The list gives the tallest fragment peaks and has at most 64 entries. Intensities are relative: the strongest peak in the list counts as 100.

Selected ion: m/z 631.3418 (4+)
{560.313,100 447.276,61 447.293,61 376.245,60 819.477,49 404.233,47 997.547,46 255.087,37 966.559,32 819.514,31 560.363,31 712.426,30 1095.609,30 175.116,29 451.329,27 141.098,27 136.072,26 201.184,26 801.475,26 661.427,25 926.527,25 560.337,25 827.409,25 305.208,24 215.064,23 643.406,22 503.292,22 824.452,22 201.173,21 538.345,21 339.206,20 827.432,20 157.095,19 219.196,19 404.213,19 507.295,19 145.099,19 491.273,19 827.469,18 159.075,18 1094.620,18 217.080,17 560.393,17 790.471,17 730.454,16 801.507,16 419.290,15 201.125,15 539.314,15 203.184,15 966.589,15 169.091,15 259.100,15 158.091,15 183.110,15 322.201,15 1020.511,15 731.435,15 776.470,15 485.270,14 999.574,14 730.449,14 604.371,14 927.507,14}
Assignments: 175.116 -> y_1+ +R | 404.233 -> y_4+ +SAA | 503.292 -> y_5+ +V | 560.313 -> y_6+ +G | 827.432 -> y_9+ +N(-nh3)GL | 997.547 -> y_11+ +AV | 376.245 -> b_1+ +(itraq8)-A | 447.293 -> b_2+ +A | 560.363 -> b_3+ +L | 661.427 -> b_4+ +T | 819.477 -> b_6+ +SA | 966.559 -> b_7+ +F | 158.091 -> y_1-NH3+ | 643.406 -> b_4-H2O+ | 730.449 -> b_5-H2O+ | 801.475 -> b_6-H2O+ | 419.290 -> a_2+
Candidates:
#1 (itraq8)-AALTSAFVTDFPAVN(-nh3)GLGVSAAR 70%
Observed mass: 2521.338 Da

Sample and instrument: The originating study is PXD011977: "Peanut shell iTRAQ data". The sample was sourced from Arachis hypogaea. Recorded for this sample: run type: fraction series; material: shell; extract: high-pH reversed-phase peptide fraction; itraq channels: mixed treatment conditions. Protease for the digest: trypsin. Instrument: TripleTOF 5600.